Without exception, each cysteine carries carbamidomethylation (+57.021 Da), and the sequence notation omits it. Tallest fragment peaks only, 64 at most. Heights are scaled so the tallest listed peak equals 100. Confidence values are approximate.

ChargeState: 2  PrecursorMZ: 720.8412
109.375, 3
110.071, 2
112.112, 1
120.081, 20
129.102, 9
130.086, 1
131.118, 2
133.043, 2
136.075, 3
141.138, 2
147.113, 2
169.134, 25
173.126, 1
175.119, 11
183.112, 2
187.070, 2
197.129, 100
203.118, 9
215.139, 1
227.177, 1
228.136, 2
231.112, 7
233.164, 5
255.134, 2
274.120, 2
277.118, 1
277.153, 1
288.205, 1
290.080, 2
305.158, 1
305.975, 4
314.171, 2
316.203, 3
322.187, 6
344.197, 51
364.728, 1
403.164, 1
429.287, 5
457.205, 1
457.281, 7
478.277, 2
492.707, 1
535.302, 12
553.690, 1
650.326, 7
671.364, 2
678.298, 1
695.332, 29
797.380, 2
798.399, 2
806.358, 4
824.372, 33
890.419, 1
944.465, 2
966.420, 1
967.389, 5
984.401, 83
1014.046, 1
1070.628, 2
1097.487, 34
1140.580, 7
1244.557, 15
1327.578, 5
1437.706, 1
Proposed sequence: [+26.0157]-IGFLCECGGVFR
How sure: 0.80
Could also be: something else (confidence 0.20)
Precursor neutral mass: 1439.668 Da
Matched peaks: {"112.11": "a1", "120.08": "F immonium", "133.04": "C(cam) immonium", "169.13": "a2", "175.12": "y1", "197.13": "b2", "274.12": "int(LC)", "290.08": "int(CE)", "305.16": "y2-NH3", "316.20": "a3", "322.19": "y2", "344.20": "b3", "403.16": "int(LCE)", "429.29": "a4", "457.28": "b4", "478.28": "y4", "492.71": "y8++", "535.30": "y5", "678.30": "y6-NH3", "695.33": "y6", "806.36": "y7-H2O", "824.37": "y7", "984.40": "y8", "1097.49": "y9", "1244.56": "y10"}

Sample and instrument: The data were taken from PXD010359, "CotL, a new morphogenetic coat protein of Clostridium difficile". The origin of the sample is Clostridioides difficile 630. Recorded for this sample: strain: 630; material: spores; extract: total spore proteins, urea 8 M. Digested with trypsin. The mass spectrometer used was Q Exactive HF, with HCD as the fragmentation method.